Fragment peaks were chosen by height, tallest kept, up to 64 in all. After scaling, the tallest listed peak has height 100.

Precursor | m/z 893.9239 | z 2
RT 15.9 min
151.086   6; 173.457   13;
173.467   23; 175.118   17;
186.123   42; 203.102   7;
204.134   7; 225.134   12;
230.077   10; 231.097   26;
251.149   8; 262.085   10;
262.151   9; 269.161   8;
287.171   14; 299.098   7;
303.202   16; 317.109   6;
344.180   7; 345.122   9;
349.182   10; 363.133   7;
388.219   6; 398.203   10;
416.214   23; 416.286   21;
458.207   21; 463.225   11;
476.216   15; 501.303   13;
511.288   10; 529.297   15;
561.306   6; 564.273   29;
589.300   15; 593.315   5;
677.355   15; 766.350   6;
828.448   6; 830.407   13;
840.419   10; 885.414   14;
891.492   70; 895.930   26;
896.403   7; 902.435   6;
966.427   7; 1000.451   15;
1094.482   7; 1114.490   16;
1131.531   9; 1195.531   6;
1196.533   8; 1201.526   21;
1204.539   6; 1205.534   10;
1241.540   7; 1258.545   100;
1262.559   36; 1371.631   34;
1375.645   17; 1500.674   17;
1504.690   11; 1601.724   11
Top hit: GKTEIGSNC[Carbamidomethyl]YITNSSR - 0.99
Precursor error: +0.9 ppm | Intensity explained: 52% | Cleavages seen: 14 of 15 | Order not fixed by the main ion series: G1-K2
Peak annotations:
151.086   6 [none]; 173.457   13 [none];
173.467   23 [none]; 175.118   17 [y1];
186.123   42 [b2]; 203.102   7 [int(TE-28)];
204.134   7 [none]; 225.134   12 [none];
230.077   10 [none]; 231.097   26 [int(TE)];
251.149   8 [none]; 262.085   10 [none];
262.151   9 [y2]; 269.161   8 [b3-18];
287.171   14 [b3]; 299.098   7 [none];
303.202   16 [none]; 317.109   6 [none];
344.180   7 [int(TEI)]; 345.122   9 [none];
349.182   10 [y3]; 363.133   7 [none];
388.219   6 [a4]; 398.203   10 [b4-18];
416.214   23 [b4]; 416.286   21 [none];
458.207   21 [none]; 463.225   11 [y4];
476.216   15 [none]; 501.303   13 [a5];
511.288   10 [b5-18]; 529.297   15 [b5];
561.306   6 [none]; 564.273   29 [y5];
589.300   15 [none]; 593.315   5 [none];
677.355   15 [y6]; 766.350   6 [none];
828.448   6 [none]; 830.407   13 [none];
840.419   10 [y7]; 885.414   14 [precursor-17^2];
891.492   70 [none]; 895.930   26 [none];
896.403   7 [none]; 902.435   6 [none];
966.427   7 [none]; 1000.451   15 [y8];
1094.482   7 [none]; 1114.490   16 [y9];
1131.531   9 [none]; 1195.531   6 [none];
1196.533   8 [none]; 1201.526   21 [y10];
1204.539   6 [none]; 1205.534   10 [none];
1241.540   7 [none]; 1258.545   100 [y11];
1262.559   36 [none]; 1371.631   34 [y12];
1375.645   17 [none]; 1500.674   17 [y13];
1504.690   11 [none]; 1601.724   11 [y14]

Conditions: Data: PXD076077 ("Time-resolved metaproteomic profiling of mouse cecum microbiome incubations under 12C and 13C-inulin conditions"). Digestion was done with trypsin. Data were collected with HCD fragmentation on Orbitrap Fusion.